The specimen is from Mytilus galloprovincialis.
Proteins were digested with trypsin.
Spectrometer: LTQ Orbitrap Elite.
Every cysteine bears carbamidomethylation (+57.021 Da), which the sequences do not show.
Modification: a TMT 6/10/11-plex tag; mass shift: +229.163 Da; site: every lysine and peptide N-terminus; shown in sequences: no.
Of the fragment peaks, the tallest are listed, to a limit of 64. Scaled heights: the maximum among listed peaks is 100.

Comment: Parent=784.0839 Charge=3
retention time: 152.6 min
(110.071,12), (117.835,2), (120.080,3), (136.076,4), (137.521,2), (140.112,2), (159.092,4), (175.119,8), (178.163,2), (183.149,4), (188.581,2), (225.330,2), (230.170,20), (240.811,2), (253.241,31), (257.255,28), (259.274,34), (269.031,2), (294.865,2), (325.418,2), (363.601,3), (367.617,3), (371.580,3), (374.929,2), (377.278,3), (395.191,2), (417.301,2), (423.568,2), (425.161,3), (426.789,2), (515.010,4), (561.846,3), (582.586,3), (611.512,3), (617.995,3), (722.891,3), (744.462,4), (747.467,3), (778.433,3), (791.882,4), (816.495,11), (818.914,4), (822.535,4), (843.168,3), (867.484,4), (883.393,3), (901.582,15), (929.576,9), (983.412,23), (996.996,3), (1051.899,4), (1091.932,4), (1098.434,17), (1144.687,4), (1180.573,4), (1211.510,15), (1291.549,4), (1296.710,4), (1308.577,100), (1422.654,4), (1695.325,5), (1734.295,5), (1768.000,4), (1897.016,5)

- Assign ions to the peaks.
  175.119 = y1 | 983.412 = y7 | 1098.434 = y8 | 1211.510 = y9 | 1308.577 = y10 | 816.495 = b3 | 929.576 = b4 | 1291.549 = y10-NH3 | 561.846 = b6-NH3(2+) | 901.582 = a4 | 120.080 = imm F | 159.092 = imm W | 230.170 = cleaved tag

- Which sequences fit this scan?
  KDNLIPIDCFNNSWR 99%